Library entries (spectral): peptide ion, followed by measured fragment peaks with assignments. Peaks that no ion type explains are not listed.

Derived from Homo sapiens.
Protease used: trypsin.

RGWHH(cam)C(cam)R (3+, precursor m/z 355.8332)
[265.117, 41] = y3²⁺
[318.117, 23] = y2-NH3
[333.639, 15] = y4²⁺
[335.146, 60] = y2
[350.163, 13] = precursor-NH3³⁺
[372.212, 33] = a3
[400.204, 14] = b3
[426.685, 17] = y5²⁺
[437.672, 16] = b6-NH3²⁺
[455.202, 34] = y6²⁺
[509.270, 65] = a4
[512.205, 21] = y3-NH3
[529.225, 100] = y3
[537.261, 71] = b4
[649.268, 12] = y4-NH3
[666.284, 35] = y4
Chance of being right: 90%

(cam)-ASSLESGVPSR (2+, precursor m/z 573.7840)
[274.101, 11] = internal ESG
[285.117, 17] = b3-H2O
[342.173, 11] = y3-NH3
[359.198, 50] = y3
[398.200, 25] = b4-H2O
[457.235, 12] = y9-H2O²⁺
[458.263, 7] = y4
[515.290, 35] = y5
[545.257, 9] = b5
[564.781, 7] = precursor-H2O²⁺
[602.321, 95] = y6
[713.355, 7] = y7-H2O
[731.364, 86] = y7
[788.386, 8] = b8
[844.449, 51] = y8
[931.477, 100] = y9
[1018.512, 27] = y10
Chance of being right: 85%